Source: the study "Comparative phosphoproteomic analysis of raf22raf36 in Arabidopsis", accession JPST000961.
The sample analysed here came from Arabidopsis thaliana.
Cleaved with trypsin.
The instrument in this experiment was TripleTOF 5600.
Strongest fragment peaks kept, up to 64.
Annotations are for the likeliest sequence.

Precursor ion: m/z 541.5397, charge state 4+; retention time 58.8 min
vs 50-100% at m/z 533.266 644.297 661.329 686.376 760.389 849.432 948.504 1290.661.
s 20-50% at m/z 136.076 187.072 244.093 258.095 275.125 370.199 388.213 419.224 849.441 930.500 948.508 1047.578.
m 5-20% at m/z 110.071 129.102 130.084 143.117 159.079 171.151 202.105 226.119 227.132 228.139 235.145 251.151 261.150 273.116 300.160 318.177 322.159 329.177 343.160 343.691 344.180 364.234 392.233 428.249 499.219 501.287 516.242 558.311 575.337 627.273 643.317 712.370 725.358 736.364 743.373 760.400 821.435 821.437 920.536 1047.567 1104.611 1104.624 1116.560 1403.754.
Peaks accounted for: 110.071 imm(H); 129.102 y1-H2O; 130.084 y1-NH3; 136.076 imm(Y); 187.072 int. GE; 244.093 int. GEG; 251.151 b4++; 275.125 b2; 318.177 y3; 322.159 y6-H2O++; 343.160 int. VGEG; 343.691 b6++; 364.234 int. HII; 370.199 b3-H2O; 388.213 b3; 419.224 y4; 501.287 b4; 516.242 y5-NH3; 533.266 y5; 558.311 b5; 643.317 y6-H2O; 644.297 y6-NH3; 661.329 y6; 686.376 b6; 743.373 y7-NH3; 760.400 y7; 821.437 a7; 849.432 b7; 930.500 y9; 948.504 b8; 1047.578 b9; 1104.611 b10; 1116.560 y11; 1290.661 b12; 1403.754 b13
Peptide matches:
- HHIIGQYVVGEGLVQNTGNK: 99%
Formula: C95H151N29O29
Monoisotopic mass: 2162.1232 Da
Mass error: +3.0 ppm
Matched intensity: 73%
Backbone bonds with an ion: 16 of 19
Protein: NADH dehydrogenase [ubiquinone] 1 alpha subcomplex subunit 6 (At3g12260, Q9LHI0)
Position in protein: 97-116
Organism: Arabidopsis thaliana
Precursor neutral mass: 2162.130 Da